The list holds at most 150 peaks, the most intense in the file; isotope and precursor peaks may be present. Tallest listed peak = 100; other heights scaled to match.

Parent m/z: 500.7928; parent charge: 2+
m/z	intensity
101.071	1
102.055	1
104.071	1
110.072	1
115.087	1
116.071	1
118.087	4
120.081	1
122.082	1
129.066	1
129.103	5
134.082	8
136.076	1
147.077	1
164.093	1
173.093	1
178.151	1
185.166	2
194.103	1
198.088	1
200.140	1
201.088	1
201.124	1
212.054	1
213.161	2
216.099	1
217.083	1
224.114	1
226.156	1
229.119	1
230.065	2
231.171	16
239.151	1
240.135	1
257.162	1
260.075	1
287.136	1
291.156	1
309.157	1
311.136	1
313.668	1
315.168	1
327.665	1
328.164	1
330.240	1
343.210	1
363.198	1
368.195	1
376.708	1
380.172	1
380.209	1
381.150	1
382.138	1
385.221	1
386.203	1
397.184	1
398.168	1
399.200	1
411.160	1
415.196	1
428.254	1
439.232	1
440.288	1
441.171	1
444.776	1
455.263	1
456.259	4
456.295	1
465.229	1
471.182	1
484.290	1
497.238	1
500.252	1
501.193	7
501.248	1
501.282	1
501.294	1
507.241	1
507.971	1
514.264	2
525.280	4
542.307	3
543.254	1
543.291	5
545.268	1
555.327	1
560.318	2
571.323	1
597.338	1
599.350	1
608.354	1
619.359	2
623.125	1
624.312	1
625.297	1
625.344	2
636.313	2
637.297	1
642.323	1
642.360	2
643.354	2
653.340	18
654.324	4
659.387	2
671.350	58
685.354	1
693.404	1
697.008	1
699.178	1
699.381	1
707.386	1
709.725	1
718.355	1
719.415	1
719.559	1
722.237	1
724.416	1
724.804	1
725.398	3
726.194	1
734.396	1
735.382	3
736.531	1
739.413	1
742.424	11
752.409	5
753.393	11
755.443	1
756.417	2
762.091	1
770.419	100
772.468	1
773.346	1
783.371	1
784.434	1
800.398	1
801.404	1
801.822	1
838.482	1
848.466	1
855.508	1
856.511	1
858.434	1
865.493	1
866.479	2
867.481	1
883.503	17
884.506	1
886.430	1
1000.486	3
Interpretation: KQQASQVLV
Certainty: confident, 99%
Modified residues: none
Theoretical neutral mass: 999.5713 Da
Mass error: -0.2 ppm
Intensity explained: 74%
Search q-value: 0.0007
Source protein: Vitamin K-dependent protein S (PROS1, P07225)
Organism: Homo sapiens
Precursor neutral mass: 999.571 Da
Order not fixed by the main ion series: K1-Q2
Fragment annotation: 101.071 is immonium Q; 118.087 is y1+; 198.088 is internal SQ-H2O; 213.161 is y2-H2O+; 216.099 is internal SQ; 231.171 is y2+; 239.151 is b2-H2O+; 240.135 is b2-NH3+; 257.162 is b2+; 287.136 is internal QAS; 315.168 is internal SQV; 327.665 is b6-NH3++; 328.164 is internal QQA; 330.240 is y3+; 368.195 is b3-NH3+; 376.708 is b7-H2O++; 385.221 is b3+; 386.203 is internal ASQV; 415.196 is internal QQAS; 428.254 is internal SQVL; 439.232 is b4-NH3+; 440.288 is y4-H2O+; 456.259 is b4+; 525.280 is b5-H2O+; 543.291 is b5+; 643.354 is a6+; 653.340 is b6-H2O+; 654.324 is b6-NH3+; 671.350 is b6+; 742.424 is a7+; 752.409 is b7-H2O+; 753.393 is b7-NH3+; 770.419 is b7+; 855.508 is a8+; 856.511 is a8+ iso1; 865.493 is b8-H2O+; 866.479 is b8-NH3+; 867.481 is b8-NH3+ iso1; 883.503 is b8+; 884.506 is b8+ iso1

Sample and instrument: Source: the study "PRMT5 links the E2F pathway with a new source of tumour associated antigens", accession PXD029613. This sample is of Homo sapiens origin. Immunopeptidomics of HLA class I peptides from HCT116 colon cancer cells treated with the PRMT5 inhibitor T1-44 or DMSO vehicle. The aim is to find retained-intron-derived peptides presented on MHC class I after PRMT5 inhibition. Sample details: strain: HCT116; material: colon cancer cells. There was no protease digestion in this experiment. Instrument of acquisition: Orbitrap Fusion Lumos.